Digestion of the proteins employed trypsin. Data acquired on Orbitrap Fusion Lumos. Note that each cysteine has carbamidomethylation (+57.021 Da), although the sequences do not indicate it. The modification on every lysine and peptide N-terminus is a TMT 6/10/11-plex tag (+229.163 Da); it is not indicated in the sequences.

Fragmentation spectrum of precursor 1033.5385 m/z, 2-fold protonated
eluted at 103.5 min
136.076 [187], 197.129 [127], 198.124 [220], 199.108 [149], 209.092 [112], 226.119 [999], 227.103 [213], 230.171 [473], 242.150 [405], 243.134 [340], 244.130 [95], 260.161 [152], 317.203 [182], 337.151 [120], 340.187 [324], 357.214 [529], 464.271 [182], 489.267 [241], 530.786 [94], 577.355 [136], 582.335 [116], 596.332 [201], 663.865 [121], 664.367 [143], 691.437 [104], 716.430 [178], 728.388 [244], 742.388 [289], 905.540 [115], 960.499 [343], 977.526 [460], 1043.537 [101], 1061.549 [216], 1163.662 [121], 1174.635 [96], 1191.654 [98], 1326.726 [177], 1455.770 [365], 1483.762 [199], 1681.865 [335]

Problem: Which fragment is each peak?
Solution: 226.119 [internal PQ]; 357.214 [y3]; 230.171 [whole tag]; 977.526 [b6]; 242.150 [y2-H2O]; 1455.770 [a10]; 960.499 [b6-NH3]; 243.134 [y2-NH3]; 340.187 [y3-NH3]; 742.388 [b10^2+]; 198.124 [internal PQ-CO]; 1061.549 [b7-NH3]; 227.103 [internal EP]; 596.332 [b8^2+]; 1483.762 [b10]; 136.076 [imm Y]; 317.203 [b1]; 464.271 [b2]; 716.430 [b4-NH3]; 260.161 [y2]; 199.108 [internal EP-CO]; 577.355 [b3]; 1163.662 [a8]; 209.092 [internal EP-H2O]; 1191.654 [b8]; 1174.635 [b8-NH3]; 530.786 [b7-H2O^2+]

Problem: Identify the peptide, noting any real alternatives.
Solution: {"SFLREDTLYEPEPQI": "99%"}

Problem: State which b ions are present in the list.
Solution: b1, b2, b3, b6, b8 and b10.

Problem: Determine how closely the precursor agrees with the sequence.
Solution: m/z calculated: 1033.5358. Resulting error: +2.6 ppm.

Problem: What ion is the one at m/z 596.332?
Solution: The m/z 596.332 peak is b8^2+, meaning the first 8 residues (SFLREDTL), charge 2+.